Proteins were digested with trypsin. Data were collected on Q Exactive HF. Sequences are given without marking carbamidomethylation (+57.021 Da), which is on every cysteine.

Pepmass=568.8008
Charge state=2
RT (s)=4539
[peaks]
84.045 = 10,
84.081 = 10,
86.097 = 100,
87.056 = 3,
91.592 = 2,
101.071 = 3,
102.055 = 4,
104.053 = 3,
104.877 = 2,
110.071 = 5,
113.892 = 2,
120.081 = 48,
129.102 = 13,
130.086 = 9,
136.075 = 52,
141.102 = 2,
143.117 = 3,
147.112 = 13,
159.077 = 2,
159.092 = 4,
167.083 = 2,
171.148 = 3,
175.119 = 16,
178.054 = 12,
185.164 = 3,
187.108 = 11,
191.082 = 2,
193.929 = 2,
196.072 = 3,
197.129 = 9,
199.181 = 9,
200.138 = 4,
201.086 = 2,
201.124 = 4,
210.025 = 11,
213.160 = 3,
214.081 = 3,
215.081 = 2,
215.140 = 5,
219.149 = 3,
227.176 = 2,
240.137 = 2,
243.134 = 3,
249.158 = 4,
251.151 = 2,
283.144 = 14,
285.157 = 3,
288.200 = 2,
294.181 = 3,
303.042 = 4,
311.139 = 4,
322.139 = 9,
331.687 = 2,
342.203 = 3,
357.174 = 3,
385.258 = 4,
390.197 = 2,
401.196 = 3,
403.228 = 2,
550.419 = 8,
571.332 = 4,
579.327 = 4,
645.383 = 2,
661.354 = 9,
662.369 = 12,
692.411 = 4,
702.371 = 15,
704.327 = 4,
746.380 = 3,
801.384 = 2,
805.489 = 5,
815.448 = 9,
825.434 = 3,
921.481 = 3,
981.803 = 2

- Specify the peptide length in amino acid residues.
  Its length is 9 residues.

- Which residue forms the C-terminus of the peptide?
  Residue: arginine (R).

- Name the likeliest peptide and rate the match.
  * TGYIMWPIR, probability 0.99

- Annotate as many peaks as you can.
  imm. L/I at 86.097, imm. M at 104.053, imm. Y at 136.075, b2+ at 159.077, imm. W at 159.092, y1+ at 175.119, y2+ at 288.200, b3+ at 322.139, y3+ at 385.258, y4+ at 571.332, y5+ at 702.371, y6+ at 815.448

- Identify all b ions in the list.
  b2 and b3.

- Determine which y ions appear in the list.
  y1, y2, y3, y4, y5 and y6.

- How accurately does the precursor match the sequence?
  The deviation from the calculated m/z of 568.7997 is +1.9 ppm.

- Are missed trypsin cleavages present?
  There are none.